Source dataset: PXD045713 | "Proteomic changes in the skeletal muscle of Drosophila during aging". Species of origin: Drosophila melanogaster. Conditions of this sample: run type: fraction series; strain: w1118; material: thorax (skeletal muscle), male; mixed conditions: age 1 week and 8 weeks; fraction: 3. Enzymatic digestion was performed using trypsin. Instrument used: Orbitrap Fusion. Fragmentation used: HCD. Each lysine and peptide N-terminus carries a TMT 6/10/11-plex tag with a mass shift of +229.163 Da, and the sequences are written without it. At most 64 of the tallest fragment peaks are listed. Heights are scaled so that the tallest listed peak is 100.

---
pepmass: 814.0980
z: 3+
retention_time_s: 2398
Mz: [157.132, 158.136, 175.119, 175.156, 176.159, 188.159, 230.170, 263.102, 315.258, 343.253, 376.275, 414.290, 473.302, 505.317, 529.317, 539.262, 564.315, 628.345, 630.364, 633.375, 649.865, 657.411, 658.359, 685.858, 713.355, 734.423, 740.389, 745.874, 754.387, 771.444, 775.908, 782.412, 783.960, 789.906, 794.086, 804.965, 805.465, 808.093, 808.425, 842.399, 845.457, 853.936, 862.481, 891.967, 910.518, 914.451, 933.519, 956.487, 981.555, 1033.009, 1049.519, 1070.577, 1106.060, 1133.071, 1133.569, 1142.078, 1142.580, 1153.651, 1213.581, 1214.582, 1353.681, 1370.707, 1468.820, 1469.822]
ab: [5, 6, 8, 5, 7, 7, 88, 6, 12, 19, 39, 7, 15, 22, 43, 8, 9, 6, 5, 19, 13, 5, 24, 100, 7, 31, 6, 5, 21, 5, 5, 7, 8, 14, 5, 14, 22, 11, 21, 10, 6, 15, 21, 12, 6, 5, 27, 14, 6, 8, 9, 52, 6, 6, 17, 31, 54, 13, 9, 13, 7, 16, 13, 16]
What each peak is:
376.275: y1
505.317: y2
633.375: y3
734.423: y4
862.481: y5
933.519: y6
1070.577: y7
891.967: y13²⁺
956.487: y14²⁺
1049.519: y16²⁺
343.253: b1
414.290: b2
529.317: b3
658.359: b4
771.444: b5
564.315: b8²⁺
628.345: b9²⁺
1370.707: b10
685.858: b10²⁺
754.387: b11²⁺
789.906: b12²⁺
853.936: b13²⁺
1033.009: b16²⁺
845.457: y5-NH3
910.518: b6-NH3
981.555: b7-NH3
1353.681: b10-NH3
745.874: b11-NH3²⁺
315.258: a1
630.364: a4
808.093: precursor-H2O³⁺
808.425: precursor-NH3³⁺
230.170: whole tag
Ranked matches:
#1 LADELRAEQDHAQTQEK | high, 99%
PTMs: only the fixed ones | Calculated mass: 2439.2760 Da | Error: -1.6 ppm | Explained intensity: 66% | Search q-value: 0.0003 | Residues the ladder does not order: R6-E8